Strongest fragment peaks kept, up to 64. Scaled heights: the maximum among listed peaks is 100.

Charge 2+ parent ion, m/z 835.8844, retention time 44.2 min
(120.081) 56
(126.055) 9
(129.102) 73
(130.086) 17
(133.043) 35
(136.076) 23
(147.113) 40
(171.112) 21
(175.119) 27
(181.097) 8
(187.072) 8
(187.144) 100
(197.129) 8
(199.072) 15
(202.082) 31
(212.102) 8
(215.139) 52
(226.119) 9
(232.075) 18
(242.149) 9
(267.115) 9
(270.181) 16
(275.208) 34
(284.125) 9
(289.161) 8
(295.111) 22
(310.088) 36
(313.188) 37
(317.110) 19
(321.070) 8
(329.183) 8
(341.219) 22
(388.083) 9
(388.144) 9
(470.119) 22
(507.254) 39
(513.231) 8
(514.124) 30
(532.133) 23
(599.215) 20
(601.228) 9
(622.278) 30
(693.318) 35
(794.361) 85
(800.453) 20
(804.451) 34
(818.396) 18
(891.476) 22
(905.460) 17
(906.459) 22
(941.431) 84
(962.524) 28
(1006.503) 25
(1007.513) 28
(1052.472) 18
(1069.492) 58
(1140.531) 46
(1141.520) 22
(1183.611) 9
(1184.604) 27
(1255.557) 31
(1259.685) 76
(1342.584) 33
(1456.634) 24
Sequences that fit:
- TLNSDAQFTADTSGSR [99%]
Modifications: none
Chemical formula: C67H107N21O29
Backbone bonds with an ion: 11 of 15
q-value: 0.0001
Source protein: Uncharacterized protein (GL50803_0016998, A8BJP4)
Protein positions: 390-405
Stretches of unproven order: T1-L2, T12-S15
Identified fragments: 187.14 -> a_2, 794.36 -> y_8, 941.43 -> y_9, 1069.49 -> y_10, 120.08 -> imm(F), 215.14 -> b_2, 1140.53 -> y_11, 507.25 -> y_5, 693.32 -> y_7, 1342.58 -> y_13, 202.08 -> internal NS, 1255.56 -> y_12, 622.28 -> y_6, 175.12 -> y_1, 1456.63 -> y_14, 317.11 -> internal NSD, 1052.47 -> y_10-NH3, 388.14 -> internal NSDA, 513.23 -> b_5-H2O, 329.18 -> b_3, 197.13 -> b_2-H2O, 187.07 -> internal DA

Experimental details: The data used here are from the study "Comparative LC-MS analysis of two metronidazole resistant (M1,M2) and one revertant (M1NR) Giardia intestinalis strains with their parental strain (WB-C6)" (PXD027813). The origin of the sample is Giardia lamblia ATCC 50803. Recorded for this sample: material: trophozoite cells; medium: TYI-S-33; strain: WB-C6; genotype: parental, metronidazole sensitive. Proteins were cut into peptides with trypsin. The peptide ions were fragmented by HCD; the mass spectrometer was Q Exactive Plus.